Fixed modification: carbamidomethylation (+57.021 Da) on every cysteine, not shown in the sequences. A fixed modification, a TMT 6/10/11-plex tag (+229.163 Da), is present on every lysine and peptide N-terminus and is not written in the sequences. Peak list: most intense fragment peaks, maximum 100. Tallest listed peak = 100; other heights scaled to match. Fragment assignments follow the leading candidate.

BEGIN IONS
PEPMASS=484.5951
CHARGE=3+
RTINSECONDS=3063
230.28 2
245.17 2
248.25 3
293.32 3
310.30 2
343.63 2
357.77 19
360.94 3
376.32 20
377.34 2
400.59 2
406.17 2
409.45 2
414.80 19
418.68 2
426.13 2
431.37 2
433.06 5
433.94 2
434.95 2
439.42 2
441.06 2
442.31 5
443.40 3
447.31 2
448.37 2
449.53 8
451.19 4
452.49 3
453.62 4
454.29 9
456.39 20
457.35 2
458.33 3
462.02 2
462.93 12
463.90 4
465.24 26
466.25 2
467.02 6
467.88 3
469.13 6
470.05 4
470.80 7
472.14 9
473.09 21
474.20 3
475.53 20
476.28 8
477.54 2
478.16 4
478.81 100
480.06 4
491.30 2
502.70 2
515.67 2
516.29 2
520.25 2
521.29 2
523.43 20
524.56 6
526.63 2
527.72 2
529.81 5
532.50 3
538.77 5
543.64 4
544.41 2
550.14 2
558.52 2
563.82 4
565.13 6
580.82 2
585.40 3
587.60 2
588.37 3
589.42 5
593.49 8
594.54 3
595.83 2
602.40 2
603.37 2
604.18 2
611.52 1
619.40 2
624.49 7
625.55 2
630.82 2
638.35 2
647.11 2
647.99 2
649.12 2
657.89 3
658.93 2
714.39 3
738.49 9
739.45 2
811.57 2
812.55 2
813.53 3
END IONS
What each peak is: 376.32: y1, 523.43: y2, 624.49: y3, 738.49: y4, 454.29: b2, 585.40: b3, 714.39: b4, 357.77: b4^2, 414.80: b5^2, 465.24: b6^2, 456.39: b6-H2O^2, 478.81: parent-H2O^3, 377.34: y1 13C, 524.56: y2 13C, 625.55: y3 13C, 739.45: y4 13C
ID: SHMENTFK (0.98)
Mods: only the fixed ones
Matched intensity: 47%
Cleavages seen: 6 of 7
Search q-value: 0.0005
Organism: Homo sapiens
Observed mass: 1450.763 Da
Order not shown by the fragments: S1-H2

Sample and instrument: Sample origin: Homo sapiens. Digestion protease: trypsin. MS/MS on Orbitrap Fusion Lumos, fragmentation by CID. The fragment scans are low resolution (about ±0.5 m/z).